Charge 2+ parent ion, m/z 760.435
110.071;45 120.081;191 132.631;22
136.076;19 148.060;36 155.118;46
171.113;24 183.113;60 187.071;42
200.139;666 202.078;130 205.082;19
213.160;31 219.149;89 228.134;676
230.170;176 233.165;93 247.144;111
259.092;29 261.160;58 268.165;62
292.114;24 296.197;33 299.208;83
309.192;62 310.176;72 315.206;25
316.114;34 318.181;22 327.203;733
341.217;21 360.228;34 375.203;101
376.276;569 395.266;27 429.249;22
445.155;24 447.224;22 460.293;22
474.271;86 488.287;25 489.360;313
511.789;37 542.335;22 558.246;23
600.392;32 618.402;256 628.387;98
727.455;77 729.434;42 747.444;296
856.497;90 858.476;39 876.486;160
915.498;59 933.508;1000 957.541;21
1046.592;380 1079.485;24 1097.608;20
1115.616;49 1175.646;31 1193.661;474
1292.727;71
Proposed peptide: NLVFLGEEEIK(+229.16)
Confidence: high
PTMs: a TMT 6/10/11-plex tag on K11
Calculated mass: 1518.8496 Da
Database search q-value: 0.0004
Observed mass: 1518.855 Da
What each peak is:
376.276  y1
489.360  y2
618.402  y3
747.444  y4
876.486  y5
933.508  y6
1046.592  y7
1193.661  y8
1292.727  y9
228.134  b2
327.203  b3
474.271  b4
600.392  y3-H2O
729.434  y4-H2O
858.476  y5-H2O
915.498  y6-H2O
1175.646  y8-H2O
309.192  b3-H2O
310.176  b3-NH3
200.139  a2
299.208  a3
171.113  LG internal
187.071  GE internal
213.160  LV internal
219.149  VF-CO internal
233.165  FL-CO internal
247.144  VF internal
259.092  EE internal
261.160  FL internal
316.114  GEE internal
318.181  FLG internal
360.228  LVF internal
445.155  GEEE internal
447.224  FLGE internal
120.081  imm F
230.170  cleaved tag

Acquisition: Sample from Chryseobacterium sp. P567. The sample: strain: WX1; material: cells; time: 24 h; medium: doxycycline degradation medium. Enzyme: trypsin. Acquisition: HCD on Orbitrap Exploris 480.